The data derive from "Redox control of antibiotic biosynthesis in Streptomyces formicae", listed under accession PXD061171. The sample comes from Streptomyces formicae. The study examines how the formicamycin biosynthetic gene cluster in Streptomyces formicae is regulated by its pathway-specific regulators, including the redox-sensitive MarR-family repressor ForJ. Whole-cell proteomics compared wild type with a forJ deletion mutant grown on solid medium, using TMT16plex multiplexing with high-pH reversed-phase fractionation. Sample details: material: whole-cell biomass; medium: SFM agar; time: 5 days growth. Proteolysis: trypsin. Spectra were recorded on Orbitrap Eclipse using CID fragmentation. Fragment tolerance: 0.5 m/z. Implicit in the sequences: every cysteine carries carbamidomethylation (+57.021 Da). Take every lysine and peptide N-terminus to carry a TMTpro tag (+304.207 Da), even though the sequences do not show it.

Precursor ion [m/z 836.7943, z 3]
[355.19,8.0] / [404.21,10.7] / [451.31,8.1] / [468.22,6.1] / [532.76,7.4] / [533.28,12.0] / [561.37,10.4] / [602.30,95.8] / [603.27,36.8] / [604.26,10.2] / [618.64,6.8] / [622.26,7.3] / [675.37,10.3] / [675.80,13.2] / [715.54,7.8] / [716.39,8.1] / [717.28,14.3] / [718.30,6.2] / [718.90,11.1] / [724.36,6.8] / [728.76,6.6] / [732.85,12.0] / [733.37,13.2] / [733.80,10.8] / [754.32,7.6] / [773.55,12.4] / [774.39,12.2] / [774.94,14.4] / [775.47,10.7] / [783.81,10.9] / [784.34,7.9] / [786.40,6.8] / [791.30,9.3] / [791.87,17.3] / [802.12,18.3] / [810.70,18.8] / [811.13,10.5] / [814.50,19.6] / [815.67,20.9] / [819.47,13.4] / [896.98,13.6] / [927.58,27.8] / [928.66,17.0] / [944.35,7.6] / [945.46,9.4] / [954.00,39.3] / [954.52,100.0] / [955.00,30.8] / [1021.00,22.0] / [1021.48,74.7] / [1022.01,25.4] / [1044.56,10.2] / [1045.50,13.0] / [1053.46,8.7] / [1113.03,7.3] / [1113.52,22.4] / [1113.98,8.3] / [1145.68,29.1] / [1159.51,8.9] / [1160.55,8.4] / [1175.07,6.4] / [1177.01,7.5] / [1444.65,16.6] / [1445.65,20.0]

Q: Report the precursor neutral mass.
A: Neutral mass: 2507.361 Da; formula: (m/z − 1.00728) × 3.

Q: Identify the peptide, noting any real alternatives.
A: VPTLVIHGLDDTLIDPSGGER (very high)

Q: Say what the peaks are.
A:
- 404.21: b1
- 533.28: b7++
- 561.37: b8++
- 602.30: y6
- 603.27: y6 isotope
- 675.80: b10++
- 715.54: b4
- 717.28: y7
- 718.30: y7 isotope
- 733.37: b11++
- 783.81: b12++
- 791.87: y15++
- 814.50: b5
- 896.98: b14++
- 927.58: b6
- 928.66: b6 isotope
- 954.00: y18++ or b15++
- 1044.56: y10
- 1053.46: y20++
- 1159.51: y11
- 1444.65: y14

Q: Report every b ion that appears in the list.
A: b1, b4, b5, b6, b7, b8, b10, b11, b12 and b14.

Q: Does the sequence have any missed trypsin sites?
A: No missed sites.